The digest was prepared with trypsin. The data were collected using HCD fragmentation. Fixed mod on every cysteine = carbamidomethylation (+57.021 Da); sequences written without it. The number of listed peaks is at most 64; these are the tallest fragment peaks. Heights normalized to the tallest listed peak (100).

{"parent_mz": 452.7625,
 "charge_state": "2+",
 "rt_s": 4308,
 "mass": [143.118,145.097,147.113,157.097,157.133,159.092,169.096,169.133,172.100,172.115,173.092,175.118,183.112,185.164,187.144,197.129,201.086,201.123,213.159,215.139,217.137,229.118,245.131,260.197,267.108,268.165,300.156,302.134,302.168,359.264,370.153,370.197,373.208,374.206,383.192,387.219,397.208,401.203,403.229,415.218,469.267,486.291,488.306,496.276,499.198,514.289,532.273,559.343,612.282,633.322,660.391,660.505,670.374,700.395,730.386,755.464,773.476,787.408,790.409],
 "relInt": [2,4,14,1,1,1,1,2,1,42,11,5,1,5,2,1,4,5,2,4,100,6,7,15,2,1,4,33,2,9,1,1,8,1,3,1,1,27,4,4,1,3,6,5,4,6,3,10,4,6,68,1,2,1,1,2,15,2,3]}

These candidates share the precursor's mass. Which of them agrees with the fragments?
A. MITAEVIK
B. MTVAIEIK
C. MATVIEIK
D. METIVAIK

Candidate A, MITAEVIK.

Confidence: 0.99
Marked peaks:
- a2+, 217.14
- y6+, 660.39
- TAE internal, 302.13
- TAEV internal, 401.20
- y2+, 260.20
- y7+, 773.48
- y1+, 147.11
- TA internal, 173.09
- y5+, 559.34
- y3+, 359.26
- b2+, 245.13
- EV internal, 229.12
- y4+, 488.31
- EV-CO internal, 201.12
- VI-CO internal, 185.16
- ITAE internal, 415.22
- IT internal, 215.14
- TA-CO internal, 145.10
- AEV internal, 300.16
- AE internal, 201.09
- VI internal, 213.16
- y7-H2O+, 755.46
- IT-CO internal, 187.14
- IT-H2O internal, 197.13